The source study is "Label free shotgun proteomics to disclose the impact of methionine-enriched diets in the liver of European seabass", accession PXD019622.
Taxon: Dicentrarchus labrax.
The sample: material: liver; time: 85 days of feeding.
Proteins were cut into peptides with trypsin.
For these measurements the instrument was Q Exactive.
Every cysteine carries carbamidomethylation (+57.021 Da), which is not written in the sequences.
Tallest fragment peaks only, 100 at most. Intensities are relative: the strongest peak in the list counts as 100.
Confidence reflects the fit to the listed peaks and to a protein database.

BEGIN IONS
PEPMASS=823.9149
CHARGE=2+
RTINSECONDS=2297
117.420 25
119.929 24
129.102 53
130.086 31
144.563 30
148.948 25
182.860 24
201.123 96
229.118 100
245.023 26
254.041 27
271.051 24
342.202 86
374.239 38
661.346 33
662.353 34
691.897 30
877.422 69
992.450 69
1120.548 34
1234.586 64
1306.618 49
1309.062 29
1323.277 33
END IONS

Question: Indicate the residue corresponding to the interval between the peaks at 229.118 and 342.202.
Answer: The interval measures 113.084 and matches leucine or isoleucine (L/I), residue mass 113.084.

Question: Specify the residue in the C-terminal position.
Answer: K, lysine.

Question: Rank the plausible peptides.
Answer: DLLANKDSETGENIK
Assignment confidence: confident

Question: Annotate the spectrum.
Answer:
y(1)-H2O: 129.102
y(1)-NH3: 130.086
a(2): 201.123
b(2): 229.118
b(3): 342.202
y(3): 374.239
y(6): 661.346
y(8): 877.422
y(9): 992.450
y(10): 1120.548
y(11): 1234.586

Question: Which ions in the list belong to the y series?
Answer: y3, y6, y8, y9, y10 and y11.

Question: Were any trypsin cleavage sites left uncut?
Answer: 1 skipped, after K6.